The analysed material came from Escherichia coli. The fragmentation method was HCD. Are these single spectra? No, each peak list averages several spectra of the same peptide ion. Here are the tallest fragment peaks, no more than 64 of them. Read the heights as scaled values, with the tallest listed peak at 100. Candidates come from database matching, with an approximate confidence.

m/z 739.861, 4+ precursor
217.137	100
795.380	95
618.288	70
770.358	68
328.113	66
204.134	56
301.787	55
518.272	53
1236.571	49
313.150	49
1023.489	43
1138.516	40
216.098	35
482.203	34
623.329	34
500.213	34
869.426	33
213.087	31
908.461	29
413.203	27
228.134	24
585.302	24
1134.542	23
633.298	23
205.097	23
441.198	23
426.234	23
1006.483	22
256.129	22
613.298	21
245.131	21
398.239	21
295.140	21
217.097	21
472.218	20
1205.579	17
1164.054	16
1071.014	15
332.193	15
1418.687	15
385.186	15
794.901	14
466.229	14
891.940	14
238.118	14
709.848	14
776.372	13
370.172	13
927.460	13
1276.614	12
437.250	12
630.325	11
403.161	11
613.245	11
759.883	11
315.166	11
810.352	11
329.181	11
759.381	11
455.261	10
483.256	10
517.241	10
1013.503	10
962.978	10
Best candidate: FGPTNIWDTAAGHAVAAAAGAHVHDWQGK (almost certain)
Formula: C133H190N40O38 | Calculated monoisotopic mass: 2955.4165 Da | Share of listed intensity explained: 45% | Cleavages seen: 21 of 28 | Protein: 3'(2'),5'-bisphosphate nucleotidase CysQ (cysQ, P22255) | Residues: 198-226 | Stretches of unproven order: F1-G2, P3-N5, G12-H13, G20-A21, G28-K29
Matched peaks: y2 204.13 | y3 332.19 | y4 518.27 | y5 633.30 | y6 770.36 | y7 869.43 | y8 1006.48 | y10 1134.54 | y11 1205.58 | y12 1276.61 | y14 1418.69 | y14 2+ 709.85 | y15 2+ 759.38 | y16 2+ 794.90 | y18 2+ 891.94 | y19 2+ 927.46 | y20 2+ 962.98 | y21 2+ 1013.50 | y22 2+ 1071.01 | y23 2+ 1164.05 | y23 3+ 776.37 | b2 205.10 | b5 517.24 | b6 630.33 | y3-NH3 315.17 | b4-H2O 385.19 | b5-NH3 500.21 | b6-NH3 613.30 | internal-GPT-H2O 238.12 | internal-GPT 256.13 | internal-PTN-H2O 295.14 | internal-PTN 313.15 | internal-TNI 329.18 | internal-GPTN 370.17 | internal-WDT 403.16 | internal-PTNI 426.23 | y15 2+ M+1 759.88